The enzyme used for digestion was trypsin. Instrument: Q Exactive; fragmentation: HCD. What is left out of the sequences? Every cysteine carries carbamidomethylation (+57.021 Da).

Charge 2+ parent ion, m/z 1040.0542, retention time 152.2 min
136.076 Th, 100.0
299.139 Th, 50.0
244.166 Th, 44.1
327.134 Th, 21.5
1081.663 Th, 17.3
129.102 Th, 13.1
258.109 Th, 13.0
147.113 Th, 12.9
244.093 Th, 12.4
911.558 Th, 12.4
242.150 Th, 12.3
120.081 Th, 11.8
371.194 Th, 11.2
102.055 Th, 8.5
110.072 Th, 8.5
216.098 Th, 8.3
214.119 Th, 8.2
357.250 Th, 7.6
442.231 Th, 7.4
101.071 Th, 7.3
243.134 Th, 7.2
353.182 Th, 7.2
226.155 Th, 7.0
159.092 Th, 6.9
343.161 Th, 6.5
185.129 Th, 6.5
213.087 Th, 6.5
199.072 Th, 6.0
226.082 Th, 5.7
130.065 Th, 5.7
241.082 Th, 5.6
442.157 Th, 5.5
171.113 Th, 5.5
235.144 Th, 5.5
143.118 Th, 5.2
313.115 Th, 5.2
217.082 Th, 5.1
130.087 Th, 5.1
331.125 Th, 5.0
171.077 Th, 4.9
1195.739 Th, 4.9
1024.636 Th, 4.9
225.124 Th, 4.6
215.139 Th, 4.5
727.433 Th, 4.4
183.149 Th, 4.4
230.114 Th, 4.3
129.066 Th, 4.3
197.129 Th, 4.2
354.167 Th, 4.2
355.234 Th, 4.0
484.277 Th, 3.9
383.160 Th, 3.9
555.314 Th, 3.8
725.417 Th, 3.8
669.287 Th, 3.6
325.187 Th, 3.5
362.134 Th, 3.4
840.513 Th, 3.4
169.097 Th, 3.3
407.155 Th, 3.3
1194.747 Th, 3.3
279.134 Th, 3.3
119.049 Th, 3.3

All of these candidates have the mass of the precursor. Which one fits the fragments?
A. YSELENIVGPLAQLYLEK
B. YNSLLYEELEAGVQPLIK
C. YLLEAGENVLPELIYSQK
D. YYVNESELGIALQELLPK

Answer D: YYVNESELGIALQELLPK. Matched b and y ions by option: 1 for A, 1 for B, 1 for C and 11 for D.

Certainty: firm
Labelled peaks: 101.071: Imm-Q, 102.055: Imm-E, 129.102: y1-H2O, 130.087: y1-NH3, 136.076: Imm-Y, 143.118: LG-CO internal, 147.113: y1, 171.113: LG internal, 185.129: IA internal, 199.072: ES-H2O internal, 214.119: VN internal, 215.139: EL-CO internal, 216.098: NE-CO internal, 217.082: ES internal, 225.124: EL-H2O internal, 226.082: NE-H2O internal, 226.155: y2-H2O, 230.114: QE-CO internal, 242.150: LQ internal, 243.134: EL internal, 244.093: NE internal, 244.166: y2, 258.109: QE internal, 299.139: a2, 313.115: NES-H2O internal, 327.134: b2, 331.125: NES internal, 343.161: VNE internal, 353.182: LQE-H2O internal, 355.234: LGIA internal, 357.250: y3, 371.194: LQE internal, 442.231: ALQE internal, 484.277: LQEL internal, 669.287: b5, 727.433: y6, 840.513: y7, 911.558: y8, 1024.636: y9, 1081.663: y10, 1194.747: y11